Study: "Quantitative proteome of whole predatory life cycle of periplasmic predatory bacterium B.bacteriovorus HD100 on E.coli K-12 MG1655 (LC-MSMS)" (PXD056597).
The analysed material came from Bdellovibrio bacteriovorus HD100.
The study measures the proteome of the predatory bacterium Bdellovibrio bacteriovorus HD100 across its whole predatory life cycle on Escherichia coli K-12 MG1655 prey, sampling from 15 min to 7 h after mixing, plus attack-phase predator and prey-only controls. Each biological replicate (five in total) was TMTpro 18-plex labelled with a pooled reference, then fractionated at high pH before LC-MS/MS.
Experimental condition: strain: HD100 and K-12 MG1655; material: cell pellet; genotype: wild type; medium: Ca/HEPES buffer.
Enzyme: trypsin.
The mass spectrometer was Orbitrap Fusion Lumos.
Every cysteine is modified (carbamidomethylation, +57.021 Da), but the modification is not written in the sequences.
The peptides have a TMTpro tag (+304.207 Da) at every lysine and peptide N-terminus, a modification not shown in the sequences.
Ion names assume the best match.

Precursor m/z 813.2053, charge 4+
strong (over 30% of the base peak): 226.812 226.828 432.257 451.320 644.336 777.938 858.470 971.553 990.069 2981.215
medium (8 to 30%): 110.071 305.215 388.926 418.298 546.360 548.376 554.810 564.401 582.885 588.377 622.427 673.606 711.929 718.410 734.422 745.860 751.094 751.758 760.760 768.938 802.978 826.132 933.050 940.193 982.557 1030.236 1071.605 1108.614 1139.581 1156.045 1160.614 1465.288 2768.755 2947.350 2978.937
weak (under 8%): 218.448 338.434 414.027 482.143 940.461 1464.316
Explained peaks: 432.257 -> y4, 644.336 -> y6, 858.470 -> y8, 971.553 -> y9, 1108.614 -> y10, 554.810 -> y10²⁺, 582.885 -> b6²⁺, 711.929 -> b8²⁺, 933.050 -> b12²⁺, 990.069 -> b13²⁺, 1071.605 -> b14²⁺, 940.193 -> b20³⁺, 802.978 -> b10-H2O²⁺, 110.071 -> immonium H, 305.215 -> whole tag
Leading candidate: SVGIAKEEISLENYHLTLPDGSLR
Confidence: 90%
Formula: C132[13C]14H239N33[15N]4O45
Monoisotopic mass: 3248.7902 Da
Mass error: +0.6 ppm
Share of listed intensity explained: 38%
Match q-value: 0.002
Protein match: Uncharacterized protein (Bd2746, Q6MJM7)
Location: 111-134
Taxon: Bdellovibrio bacteriovorus
Order not fixed by the main ion series: S1-K6, I9-E12, T17-L18, P19-D20, G21-R24